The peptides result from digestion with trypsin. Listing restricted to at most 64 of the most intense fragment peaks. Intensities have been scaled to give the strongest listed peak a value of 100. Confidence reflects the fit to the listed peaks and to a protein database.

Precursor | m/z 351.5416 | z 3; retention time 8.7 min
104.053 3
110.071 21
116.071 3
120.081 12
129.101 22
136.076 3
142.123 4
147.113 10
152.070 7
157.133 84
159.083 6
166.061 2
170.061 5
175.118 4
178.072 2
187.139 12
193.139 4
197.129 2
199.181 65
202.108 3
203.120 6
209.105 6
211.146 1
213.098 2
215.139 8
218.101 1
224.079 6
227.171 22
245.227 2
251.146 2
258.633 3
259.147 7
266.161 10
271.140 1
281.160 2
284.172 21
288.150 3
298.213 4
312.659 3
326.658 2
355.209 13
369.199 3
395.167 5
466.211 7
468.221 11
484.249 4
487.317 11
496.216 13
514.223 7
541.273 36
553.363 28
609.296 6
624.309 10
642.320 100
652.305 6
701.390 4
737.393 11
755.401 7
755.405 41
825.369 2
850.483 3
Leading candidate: ALILTGEAHK (confidence 0.99)
Mods: none; Elemental formula: C47H81N13O14; Matched intensity: 59%; Bond coverage: 7 of 9; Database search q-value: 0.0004; Neutral mass: 1051.603 Da; Order not fixed by the main ion series: A1-I3
Assignments: 110.071 is imm(H) | 129.101 is y1-H2O | 147.113 is y1 | 157.133 is a2 | 197.129 is int(LT-H2O) | 209.105 is int(AH) | 215.139 is int(LT) | 266.161 is y2-H2O | 271.140 is y5 2+ | 284.172 is y2 | 298.213 is b3 | 312.659 is y6-H2O 2+ | 355.209 is y3 | 369.199 is y7-H2O 2+ | 395.167 is int(GEAH) | 484.249 is y4 | 541.273 is y5 | 624.309 is y6-H2O | 642.320 is y6 | 737.393 is y7-H2O | 755.405 is y7 | 850.483 is y8-H2O